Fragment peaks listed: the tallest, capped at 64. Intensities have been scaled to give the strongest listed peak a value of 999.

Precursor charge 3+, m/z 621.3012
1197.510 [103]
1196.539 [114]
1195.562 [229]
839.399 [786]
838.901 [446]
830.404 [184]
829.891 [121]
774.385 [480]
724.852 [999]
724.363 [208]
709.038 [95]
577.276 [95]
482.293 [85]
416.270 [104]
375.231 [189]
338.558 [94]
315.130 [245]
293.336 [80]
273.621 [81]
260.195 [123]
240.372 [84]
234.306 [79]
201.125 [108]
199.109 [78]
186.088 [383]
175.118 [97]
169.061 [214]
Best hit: GQEVPRPQMDFSDLSR
Certainty: very high
Competing matches: -
Modified residues: none
Theoretical neutral mass: 1860.8788 Da
Precursor error: +1.6 ppm
Explained intensity: 79%
Backbone bonds with an ion: 8 of 15
Taxon: Mus musculus
Precursor neutral mass: 1860.882 Da
Residues the ladder does not order: G1-Q2, P5-R6, P7-M9, F11-D13, L14-S15
Fragment ions: b(2)-NH3 169.061; y(1) 175.118; b(2) 186.088; int. LS 201.125; b(3) 315.130; y(3) 375.231; y(6) 724.363; y(12)++ 724.852; y(13)++ 774.385; y(14)-H2O++ 829.891; y(14)-NH3++ 830.404; y(14)++ 838.901; y(7) 839.399; y(10) 1195.562

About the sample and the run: Organism(s): Mus musculus. Proteolytic enzyme: trypsin. The peptide ions were fragmented by HCD; the mass spectrometer was Orbitrap Exploris 480.